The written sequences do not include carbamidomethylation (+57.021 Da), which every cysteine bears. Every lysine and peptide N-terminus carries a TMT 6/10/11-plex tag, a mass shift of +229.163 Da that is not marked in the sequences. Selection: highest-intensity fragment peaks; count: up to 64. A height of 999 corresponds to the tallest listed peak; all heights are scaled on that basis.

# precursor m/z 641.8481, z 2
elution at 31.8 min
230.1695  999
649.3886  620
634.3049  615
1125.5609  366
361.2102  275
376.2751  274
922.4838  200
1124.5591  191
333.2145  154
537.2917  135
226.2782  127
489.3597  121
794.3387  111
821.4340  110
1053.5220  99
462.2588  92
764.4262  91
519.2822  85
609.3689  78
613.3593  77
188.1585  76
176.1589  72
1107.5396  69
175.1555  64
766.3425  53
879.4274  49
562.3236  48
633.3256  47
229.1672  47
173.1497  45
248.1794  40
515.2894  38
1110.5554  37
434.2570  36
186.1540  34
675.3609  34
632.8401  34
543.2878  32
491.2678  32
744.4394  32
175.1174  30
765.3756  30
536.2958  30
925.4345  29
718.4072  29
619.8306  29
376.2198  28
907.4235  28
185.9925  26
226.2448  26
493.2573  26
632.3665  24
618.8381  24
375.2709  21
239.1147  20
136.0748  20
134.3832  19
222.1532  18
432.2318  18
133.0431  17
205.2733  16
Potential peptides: {"MTGN(deam)CLK": "99%"}
Molecular formula: C48[13C]8H97N11[15N]2O16S2
Calculated mass: 1281.6827 Da
Share of listed intensity explained: 65%
Cleavages seen: 6 of 6
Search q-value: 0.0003
Species: Homo sapiens
Measured neutral mass: 1281.682 Da
Order taken from the database: none
Explained peaks: 376.2751 (y1), 489.3597 (y2), 649.3886 (y3), 764.4262 (y4), 821.4340 (y5), 922.4838 (y6), 361.2102 (b1), 462.2588 (b2), 519.2822 (b3), 634.3049 (b4), 794.3387 (b5), 907.4235 (b6), 632.3665 (y3-NH3), 333.2145 (a1), 434.2570 (a2), 766.3425 (a5), 879.4274 (a6), 632.8401 (parent-H2O²⁺), 633.3256 (parent-NH3²⁺), 133.0431 (imm C(cam)), 230.1695 (intact tag)

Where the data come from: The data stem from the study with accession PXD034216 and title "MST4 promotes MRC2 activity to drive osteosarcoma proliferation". Taxon: Homo sapiens. The sample: strain: SaOS-2; material: osteosarcoma cells; tmt mix: MST4 overexpression and empty vector control, three replicates each. The proteins had been digested by trypsin. For these measurements the instrument was Orbitrap Fusion and fragmentation was done by HCD.